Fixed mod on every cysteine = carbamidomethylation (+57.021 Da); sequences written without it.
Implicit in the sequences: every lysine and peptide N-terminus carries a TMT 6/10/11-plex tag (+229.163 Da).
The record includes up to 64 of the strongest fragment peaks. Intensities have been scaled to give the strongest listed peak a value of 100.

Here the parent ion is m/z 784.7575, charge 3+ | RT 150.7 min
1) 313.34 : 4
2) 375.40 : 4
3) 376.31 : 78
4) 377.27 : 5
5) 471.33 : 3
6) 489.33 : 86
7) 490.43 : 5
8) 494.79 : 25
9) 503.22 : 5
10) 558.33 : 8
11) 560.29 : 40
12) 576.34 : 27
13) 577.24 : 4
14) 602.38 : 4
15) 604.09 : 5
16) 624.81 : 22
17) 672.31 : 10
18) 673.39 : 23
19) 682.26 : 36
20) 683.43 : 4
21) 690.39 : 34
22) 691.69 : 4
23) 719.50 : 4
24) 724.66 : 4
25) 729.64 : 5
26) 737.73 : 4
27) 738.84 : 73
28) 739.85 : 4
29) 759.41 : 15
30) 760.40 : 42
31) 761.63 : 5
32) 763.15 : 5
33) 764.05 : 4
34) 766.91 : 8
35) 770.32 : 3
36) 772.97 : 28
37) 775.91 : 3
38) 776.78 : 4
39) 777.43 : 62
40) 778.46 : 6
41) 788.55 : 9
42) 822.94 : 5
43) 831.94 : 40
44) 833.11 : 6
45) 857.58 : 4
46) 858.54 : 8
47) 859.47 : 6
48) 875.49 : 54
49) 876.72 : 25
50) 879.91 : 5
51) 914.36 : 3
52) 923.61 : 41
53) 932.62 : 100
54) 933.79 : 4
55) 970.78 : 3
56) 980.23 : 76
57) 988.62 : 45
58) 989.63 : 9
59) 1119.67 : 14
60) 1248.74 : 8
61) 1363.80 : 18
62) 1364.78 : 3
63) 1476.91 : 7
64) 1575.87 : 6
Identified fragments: 376.31 is y1+; 489.33 is y2+; 690.39 is y4+; 777.43 is y5+; 503.22 is b2+; 719.50 is b4+; 875.49 is b6+; 988.62 is b7+; 494.79 is b7++; 1119.67 is b8+; 560.29 is b8++; 1248.74 is b9+; 624.81 is b9++; 1363.80 is b10+; 682.26 is b10++; 1476.91 is b11+; 738.84 is b11++; 1575.87 is b12+; 788.55 is b12++; 831.94 is b13++; 932.62 is b15++; 471.33 is y2-H2O+; 558.33 is y3-H2O+; 672.31 is y4-H2O+; 857.58 is b6-H2O+; 822.94 is b13-H2O++; 923.61 is b15-H2O++; 980.23 is b16-H2O++; 576.34 is y3+ or a3+; 673.39 is y4-NH3+ or b10-H2O++; 759.41 is y5-H2O+ or b5-NH3+; 377.27 is y1+ M+1; 490.43 is y2+ M+1; 778.46 is y5+ M+1
Peptide candidates:
- CITDGVLMEDLVSNSLK [0.99]
Formula: C95[13C]8H176N22[15N]2O33S2
Explained intensity: 82%
Bond coverage: 12 of 16
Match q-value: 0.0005
Source protein: Folate receptor-like domain-containing protein (PAPYR_1455, A0ABQ8URP0)
Measured neutral mass: 2351.251 Da
Termini: one end was not made by the enzyme
Stretches of unproven order: C1-I2, T3-D4, G5-V6, N14-S15

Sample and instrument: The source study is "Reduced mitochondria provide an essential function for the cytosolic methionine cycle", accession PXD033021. Sample from Paratrimastix pyriformis. Conditions of this sample: material: cells; tmt channels: differential centrifugation subcellular fractions (LOPIT). Digestion: trypsin. Acquisition: CID on Orbitrap Fusion. Fragment tolerance: 0.5 m/z.